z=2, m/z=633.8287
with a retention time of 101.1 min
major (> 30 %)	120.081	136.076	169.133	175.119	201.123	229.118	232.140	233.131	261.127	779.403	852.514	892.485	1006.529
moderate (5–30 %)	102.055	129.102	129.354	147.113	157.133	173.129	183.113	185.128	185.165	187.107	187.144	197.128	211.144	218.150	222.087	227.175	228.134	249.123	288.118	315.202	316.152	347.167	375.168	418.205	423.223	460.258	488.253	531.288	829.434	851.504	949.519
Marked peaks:
120.08  imm F
157.13  internal LA-CO
175.12  y1
185.13  internal LA
197.13  b2-CH4SO
228.13  internal LN
232.14  y2
233.13  a2
249.12  internal FT
261.13  b2
347.17  y3
375.17  b3
418.21  y4
460.26  a4
488.25  b4
531.29  y5
779.40  y7
892.49  y8
1006.53  y9
Plausible peptides:
1. M(+15.99)LNIFTLAN(+0.98)GR (0.99)
Mods: oxidation on M1 and deamidation on N9 | Chemical formula: C55H91N15O17S | Monoisotopic mass: 1265.6438 Da | Error: -0.8 ppm | Explained intensity: 60% | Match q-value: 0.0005

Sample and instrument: Digested with trypsin. For these measurements the instrument was Q Exactive HF.